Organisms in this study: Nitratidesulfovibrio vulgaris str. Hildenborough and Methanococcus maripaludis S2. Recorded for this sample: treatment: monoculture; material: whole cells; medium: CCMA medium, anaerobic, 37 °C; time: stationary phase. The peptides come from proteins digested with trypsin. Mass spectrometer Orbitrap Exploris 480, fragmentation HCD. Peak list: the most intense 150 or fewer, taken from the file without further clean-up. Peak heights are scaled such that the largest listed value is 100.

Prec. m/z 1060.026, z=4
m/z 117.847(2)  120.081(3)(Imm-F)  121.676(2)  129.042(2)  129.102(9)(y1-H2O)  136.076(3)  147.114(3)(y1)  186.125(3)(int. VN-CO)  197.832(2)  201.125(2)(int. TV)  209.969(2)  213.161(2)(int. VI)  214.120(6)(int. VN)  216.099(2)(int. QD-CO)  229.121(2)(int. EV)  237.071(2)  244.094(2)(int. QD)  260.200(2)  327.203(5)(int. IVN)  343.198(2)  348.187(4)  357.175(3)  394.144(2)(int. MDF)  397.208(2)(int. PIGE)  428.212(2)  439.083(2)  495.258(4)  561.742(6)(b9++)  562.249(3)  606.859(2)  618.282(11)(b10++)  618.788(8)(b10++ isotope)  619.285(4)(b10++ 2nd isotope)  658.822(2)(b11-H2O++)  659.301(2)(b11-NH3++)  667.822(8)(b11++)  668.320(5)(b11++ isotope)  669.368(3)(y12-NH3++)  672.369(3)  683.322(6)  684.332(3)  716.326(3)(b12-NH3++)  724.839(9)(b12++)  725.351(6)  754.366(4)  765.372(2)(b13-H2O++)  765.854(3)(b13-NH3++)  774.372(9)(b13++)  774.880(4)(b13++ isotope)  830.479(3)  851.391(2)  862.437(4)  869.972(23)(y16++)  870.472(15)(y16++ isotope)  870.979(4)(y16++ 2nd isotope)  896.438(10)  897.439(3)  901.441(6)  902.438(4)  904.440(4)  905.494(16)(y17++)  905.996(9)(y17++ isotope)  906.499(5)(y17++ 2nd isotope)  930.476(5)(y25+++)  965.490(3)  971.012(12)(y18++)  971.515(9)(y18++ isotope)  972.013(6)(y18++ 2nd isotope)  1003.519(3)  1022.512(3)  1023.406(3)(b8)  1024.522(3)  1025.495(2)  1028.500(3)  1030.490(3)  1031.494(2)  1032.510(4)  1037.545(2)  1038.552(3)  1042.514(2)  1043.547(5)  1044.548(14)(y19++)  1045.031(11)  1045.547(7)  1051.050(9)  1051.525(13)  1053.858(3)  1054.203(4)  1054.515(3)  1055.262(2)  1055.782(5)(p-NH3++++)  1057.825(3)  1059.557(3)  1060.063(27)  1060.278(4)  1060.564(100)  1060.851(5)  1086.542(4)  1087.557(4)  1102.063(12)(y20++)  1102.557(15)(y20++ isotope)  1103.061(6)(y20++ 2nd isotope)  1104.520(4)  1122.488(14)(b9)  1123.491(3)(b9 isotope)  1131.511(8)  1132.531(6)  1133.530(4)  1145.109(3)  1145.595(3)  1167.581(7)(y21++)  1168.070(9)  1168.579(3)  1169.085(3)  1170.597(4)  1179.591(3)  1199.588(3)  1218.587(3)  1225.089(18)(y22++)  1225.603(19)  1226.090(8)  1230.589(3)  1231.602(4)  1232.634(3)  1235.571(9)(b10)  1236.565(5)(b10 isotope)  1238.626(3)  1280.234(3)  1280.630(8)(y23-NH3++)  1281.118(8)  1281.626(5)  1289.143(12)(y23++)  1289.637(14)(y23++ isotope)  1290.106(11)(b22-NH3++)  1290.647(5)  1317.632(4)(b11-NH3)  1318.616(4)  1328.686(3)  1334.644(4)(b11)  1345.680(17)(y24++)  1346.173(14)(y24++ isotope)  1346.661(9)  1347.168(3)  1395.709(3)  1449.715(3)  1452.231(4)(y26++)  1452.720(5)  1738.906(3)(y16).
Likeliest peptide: EM[+15.9949]TWKDSEVIVNVLQDMDFMAPSTVGLRPIGEENIEK
Estimated confidence: 90%
Alternatives: nothing close
PTMs: oxidation on M2
Chemical formula: C184H294N46O62S3
Cleavages seen: 15 of 36
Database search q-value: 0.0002
From protein: Type 2 DNA topoisomerase 6 subunit B (top6B, Q6LYK2)
Protein's organism: Methanococcus maripaludis
Precursor neutral mass: 4236.075 Da
Order not shown by the fragments: E1-E8, P22-E36